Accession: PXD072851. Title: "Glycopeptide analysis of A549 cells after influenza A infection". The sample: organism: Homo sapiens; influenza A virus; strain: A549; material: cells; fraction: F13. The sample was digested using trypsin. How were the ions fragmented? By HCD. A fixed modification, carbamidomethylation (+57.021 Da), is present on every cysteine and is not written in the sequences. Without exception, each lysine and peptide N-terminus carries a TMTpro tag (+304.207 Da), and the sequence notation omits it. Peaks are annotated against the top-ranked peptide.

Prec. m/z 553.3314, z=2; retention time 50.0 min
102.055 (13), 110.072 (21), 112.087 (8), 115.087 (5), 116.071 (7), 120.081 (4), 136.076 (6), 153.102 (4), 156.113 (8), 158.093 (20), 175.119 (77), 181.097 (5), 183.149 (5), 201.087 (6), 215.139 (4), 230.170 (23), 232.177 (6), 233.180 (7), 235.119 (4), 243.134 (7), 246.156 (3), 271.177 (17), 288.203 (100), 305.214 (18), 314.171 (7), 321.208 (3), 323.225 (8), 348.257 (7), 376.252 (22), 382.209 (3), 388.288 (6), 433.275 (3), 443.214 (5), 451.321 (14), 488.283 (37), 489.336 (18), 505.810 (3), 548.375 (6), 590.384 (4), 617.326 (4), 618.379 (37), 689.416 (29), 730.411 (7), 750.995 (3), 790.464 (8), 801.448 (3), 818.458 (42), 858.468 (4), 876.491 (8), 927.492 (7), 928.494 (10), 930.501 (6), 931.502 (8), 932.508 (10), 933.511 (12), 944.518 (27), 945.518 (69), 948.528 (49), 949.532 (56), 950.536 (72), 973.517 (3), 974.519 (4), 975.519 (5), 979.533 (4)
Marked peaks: 175.119 -> y1 +R; 288.203 -> y2 +L; 488.283 -> y4 +AE; 617.326 -> y5 +E; 730.411 -> y6 +L; 376.252 -> b1 +A; 489.336 -> b2 +L; 618.379 -> b3 +E; 689.416 -> b4 +A; 818.458 -> b5 +E; 158.093 -> y1-NH3; 271.177 -> y2-NH3; 348.257 -> a1; 590.384 -> a3; 790.464 -> a5; 201.087 -> int(EA); 215.139 -> int(LE-CO); 243.134 -> int(LE); 314.171 -> int(LEA); 443.214 -> int(LEAE); 102.055 -> imm(E); 112.087 -> imm(R-NH3); 305.214 -> cleaved tag
Peptide: ALEAELR, toss-up, 50%; else ALEAEIR, toss-up, 45%
The I/L forms fit the peaks equally well.
Neutral mass: 1104.648 Da